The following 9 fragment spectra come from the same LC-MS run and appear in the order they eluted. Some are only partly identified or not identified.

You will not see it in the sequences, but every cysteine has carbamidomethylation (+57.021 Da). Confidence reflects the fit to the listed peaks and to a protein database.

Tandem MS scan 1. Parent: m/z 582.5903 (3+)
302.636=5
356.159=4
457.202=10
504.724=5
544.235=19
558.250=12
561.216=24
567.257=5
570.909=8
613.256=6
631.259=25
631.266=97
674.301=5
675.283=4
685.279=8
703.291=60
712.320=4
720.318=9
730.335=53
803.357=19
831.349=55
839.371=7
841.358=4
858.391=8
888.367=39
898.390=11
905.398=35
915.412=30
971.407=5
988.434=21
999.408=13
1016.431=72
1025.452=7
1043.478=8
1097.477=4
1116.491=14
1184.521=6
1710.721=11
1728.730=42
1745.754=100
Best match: HNGHDAAQGQVSSTEAH
Probability correct: 99%
Explained intensity: 80%
Cleavages seen: 9 of 16
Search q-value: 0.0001
Protein: Efflux pump membrane transporter (acrB2, A0A0H3C4R5)
Residues: 1035-1051
Annotated peaks: y3 356.159, y4 457.202, y5 544.235, b11++ 558.250, b5 561.216, y6-H2O 613.256, y6 631.266, b7-H2O 685.279, b7 703.291, y7-H2O 712.320, y7 730.335, a8 803.357, b8 831.349, y8-NH3 841.358, y8 858.391, b9 888.367, y9-NH3 898.390, y9 915.412, a10 988.434, b10-NH3 999.408, b10 1016.431, y10-H2O 1025.452, y10 1043.478, b11-H2O 1097.477, b12-H2O 1184.521, precursor 1745.754

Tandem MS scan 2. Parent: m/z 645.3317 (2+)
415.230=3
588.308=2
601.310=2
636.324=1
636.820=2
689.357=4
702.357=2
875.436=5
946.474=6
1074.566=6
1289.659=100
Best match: SQKAWTGEVGAR
Probability correct: 90%
Explained intensity: 100%
Cleavages seen: 5 of 11
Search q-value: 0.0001
Protein: TonB dependent receptor (CCNA_03615, A0A0H3CDK2)
Residues: 486-497
Annotated peaks: b4 415.230, y6 588.308, b5 601.310, precursor-H2O++ 636.324, precursor-NH3++ 636.820, y7 689.357, b6 702.357, y8 875.436, y9 946.474, y10 1074.566, precursor 1289.659

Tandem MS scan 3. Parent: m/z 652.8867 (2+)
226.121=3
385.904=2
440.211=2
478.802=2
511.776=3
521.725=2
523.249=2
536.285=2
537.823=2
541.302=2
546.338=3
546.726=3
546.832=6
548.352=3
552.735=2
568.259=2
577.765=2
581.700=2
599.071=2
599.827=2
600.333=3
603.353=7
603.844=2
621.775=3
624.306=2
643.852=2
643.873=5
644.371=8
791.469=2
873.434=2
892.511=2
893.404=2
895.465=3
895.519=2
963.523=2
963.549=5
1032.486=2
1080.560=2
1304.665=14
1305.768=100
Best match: VNKATDKFIIR
Probability correct: 99%
Explained intensity: 17%
Cleavages seen: 6 of 10
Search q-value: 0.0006
Protein: Large ribosomal subunit protein uL2 (rplB, B8H4D7)
Residues: 260-270
Annotated peaks: y9-NH3++ 537.823, y9++ 546.338, y4 548.352, y10++ 603.353, precursor-H2O++ 643.873, precursor-NH3++ 644.371, y6 791.469, y7 892.511, y8 963.549

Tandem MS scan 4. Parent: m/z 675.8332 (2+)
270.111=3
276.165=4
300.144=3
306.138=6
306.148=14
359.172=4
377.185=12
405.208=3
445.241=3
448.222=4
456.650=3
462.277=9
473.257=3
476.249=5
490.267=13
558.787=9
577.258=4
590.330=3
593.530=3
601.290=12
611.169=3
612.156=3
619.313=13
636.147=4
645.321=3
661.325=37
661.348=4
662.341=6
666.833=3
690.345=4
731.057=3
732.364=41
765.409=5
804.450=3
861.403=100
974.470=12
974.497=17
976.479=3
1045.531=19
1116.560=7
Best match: SFAAIEAGQAETR
Probability correct: 99%
Explained intensity: 78%
Cleavages seen: 9 of 12
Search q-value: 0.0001
Protein: Conserved hypothetical cytosolic protein (CCNA_01139, A0A0H3C6K4)
Residues: 76-88
Annotated peaks: y2 276.165, b3 306.148, b4-H2O 359.172, b4 377.185, y3 405.208, y4 476.249, b5 490.267, y11++ 558.787, b6-H2O 601.290, b6 619.313, y6 661.325, precursor-H2O++ 666.833, b7 690.345, y7 732.364, y8 861.403, y9 974.497, y10 1045.531, y11 1116.560

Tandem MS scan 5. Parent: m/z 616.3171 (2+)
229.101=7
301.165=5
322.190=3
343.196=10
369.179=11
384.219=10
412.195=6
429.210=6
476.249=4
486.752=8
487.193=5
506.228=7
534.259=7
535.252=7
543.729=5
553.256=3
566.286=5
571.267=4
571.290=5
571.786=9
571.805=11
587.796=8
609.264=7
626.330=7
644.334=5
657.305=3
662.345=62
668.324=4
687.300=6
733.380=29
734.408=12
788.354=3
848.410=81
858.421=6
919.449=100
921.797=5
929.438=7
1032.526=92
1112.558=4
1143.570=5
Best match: AQIADAPAEAFK
Probability correct: 90%
Explained intensity: 69%
Cleavages seen: 5 of 11
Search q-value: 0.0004
Protein: Esterase lipase Family protein (CCNA_00388, A0A0H3C6Q2)
Residues: 166-177
Annotated peaks: b4 384.219, y4-H2O 476.249, b6-NH3 553.256, y11-H2O++ 571.786, y6-H2O 644.334, y6 662.345, y7 733.380, y8 848.410, y9 919.449, y10 1032.526, y11-NH3 1143.570

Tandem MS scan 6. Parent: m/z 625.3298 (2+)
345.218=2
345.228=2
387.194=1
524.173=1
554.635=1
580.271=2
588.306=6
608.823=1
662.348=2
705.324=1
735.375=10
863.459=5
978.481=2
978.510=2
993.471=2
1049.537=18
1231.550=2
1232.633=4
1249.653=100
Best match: SIADKFQDLGR
Probability correct: 99%
Explained intensity: 89%
Cleavages seen: 6 of 10
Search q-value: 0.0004
Protein: Probable GTP-binding protein EngB (engB, B8H1E7)
Residues: 118-128
Annotated peaks: y3 345.228, b4 387.194, y5 588.306, b6 662.348, y6 735.375, y7 863.459, y8 978.510, y9 1049.537, precursor 1249.653

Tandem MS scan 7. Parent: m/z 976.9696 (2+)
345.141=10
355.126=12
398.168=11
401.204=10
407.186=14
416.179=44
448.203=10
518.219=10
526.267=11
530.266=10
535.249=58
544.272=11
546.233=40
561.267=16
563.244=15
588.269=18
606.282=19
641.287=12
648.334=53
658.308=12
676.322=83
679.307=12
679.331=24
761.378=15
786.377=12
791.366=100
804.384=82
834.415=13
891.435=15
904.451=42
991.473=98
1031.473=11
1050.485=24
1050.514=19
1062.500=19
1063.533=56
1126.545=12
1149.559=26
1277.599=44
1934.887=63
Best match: ATDQFLQSASLNAASESGR
Probability correct: 99%
Explained intensity: 67%
Cleavages seen: 10 of 18
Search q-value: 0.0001
Protein: Flagellar hook-associated protein 1 (flaN, A0A0H3C503)
Residues: 63-81
Annotated peaks: internal-TDQ 345.141, b4-H2O 398.168, b4 416.179, y5-NH3 518.219, y5 535.249, b5 563.244, y6-H2O 588.269, y6 606.282, a6 648.334, b6-H2O 658.308, b6 676.322, b7-H2O 786.377, y8 791.366, b7 804.384, b8 891.435, y9 904.451, y10 991.473, b10-H2O 1031.473, y11 1062.500, y12 1149.559, y13 1277.599

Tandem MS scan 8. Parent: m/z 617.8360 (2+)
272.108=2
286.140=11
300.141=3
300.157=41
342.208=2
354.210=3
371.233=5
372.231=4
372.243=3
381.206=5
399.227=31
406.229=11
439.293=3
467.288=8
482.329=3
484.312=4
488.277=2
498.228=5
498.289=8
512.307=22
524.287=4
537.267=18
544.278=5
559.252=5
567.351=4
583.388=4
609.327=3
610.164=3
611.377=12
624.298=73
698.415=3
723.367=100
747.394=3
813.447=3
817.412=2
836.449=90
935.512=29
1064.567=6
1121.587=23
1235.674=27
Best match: LGEVLVSMSATK
Probability correct: 99%
Explained intensity: 81%
Cleavages seen: 8 of 11
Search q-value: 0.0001
Protein: Putative outer membrane protein CC_0351 (CC_0351, Q9AB80)
Residues: 123-134
Annotated peaks: internal-GEV 286.140, b3 300.157, b4-H2O 381.206, b4 399.227, y4 406.229, a5 484.312, b5 512.307, y5 537.267, precursor-NH3++ 609.327, b6 611.377, y6 624.298, b7 698.415, y7 723.367, y8 836.449, y9 935.512, y10 1064.567, y11 1121.587

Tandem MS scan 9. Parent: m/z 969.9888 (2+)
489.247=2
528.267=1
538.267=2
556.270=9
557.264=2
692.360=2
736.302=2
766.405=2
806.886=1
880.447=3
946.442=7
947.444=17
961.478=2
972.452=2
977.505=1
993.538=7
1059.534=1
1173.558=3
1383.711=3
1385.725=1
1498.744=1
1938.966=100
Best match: LGGVNDPLNIPLCSAQDR
Probability correct: 45%
Lower-ranked matches: LGGVNDPLNLPLCSAQDR [45%]
Annotated peaks (top candidate): y4 489.247, b6-H2O 538.267, b6 556.270, y12++ 692.360, y6 736.302, b8 766.405, y14++ 806.886, b9 880.447, y8 946.442, precursor-NH3++ 961.478, b10 993.538, y9 1059.534, y10 1173.558, y12 1383.711, y13 1498.744, precursor 1938.966

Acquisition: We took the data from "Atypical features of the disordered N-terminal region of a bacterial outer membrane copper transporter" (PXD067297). Organism: Caulobacter vibrioides NA1000. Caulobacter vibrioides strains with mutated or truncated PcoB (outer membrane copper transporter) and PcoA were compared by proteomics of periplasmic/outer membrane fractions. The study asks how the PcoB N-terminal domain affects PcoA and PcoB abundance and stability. Sample conditions: strain: NA1000; medium: PYE. The digestion used trypsin. Instrument = timsTOF Pro.